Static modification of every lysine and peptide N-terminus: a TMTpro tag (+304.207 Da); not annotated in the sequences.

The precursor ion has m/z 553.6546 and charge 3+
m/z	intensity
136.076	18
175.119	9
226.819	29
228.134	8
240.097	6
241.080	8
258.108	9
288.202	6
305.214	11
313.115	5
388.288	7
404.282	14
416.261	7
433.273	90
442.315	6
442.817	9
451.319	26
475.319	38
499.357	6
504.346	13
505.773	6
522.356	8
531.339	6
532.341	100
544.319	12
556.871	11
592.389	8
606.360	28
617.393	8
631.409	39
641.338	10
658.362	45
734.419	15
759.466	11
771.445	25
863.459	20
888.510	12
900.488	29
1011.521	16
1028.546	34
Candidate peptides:
* QVVQELNQQIR	near certain, 99%
Modifications: only the fixed ones
Calculated mass: 1657.9436 Da
Mass error: -1.0 ppm
Explained intensity: 65%
Bonds covered: 10 of 10
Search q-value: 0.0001
Protein match: Uncharacterized protein (Bd2443, Q6MKF1)
Position in protein: 193-203
Measured neutral mass: 1657.942 Da
Order taken from the database: none
Interpreted peaks: b2+ 532.341, b1+ 433.273, y5+ 658.362, b3+ 631.409, y8+ 1028.546, y7+ 900.488, y6+ 771.445, y8-NH3+ 1011.521, a2+ 504.346, b5+ 888.510, y4+ 544.319, b4+ 759.466, whole tag 305.214, y5-NH3+ 641.338, y1+ 175.119, int. QE 258.108, int. VQ 228.134, y3+ 416.261, int. QE-H2O 240.097, y8-H2O++ 505.773, y2+ 288.202

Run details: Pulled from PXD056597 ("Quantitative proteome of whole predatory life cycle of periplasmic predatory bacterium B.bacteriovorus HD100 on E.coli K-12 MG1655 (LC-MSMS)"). Taxonomy: Bdellovibrio bacteriovorus HD100. Sample conditions: strain: HD100 and K-12 MG1655; material: cell pellet; genotype: wild type; medium: Ca/HEPES buffer. Proteins were cut into peptides with trypsin. Instrument for these spectra: Orbitrap Fusion Lumos.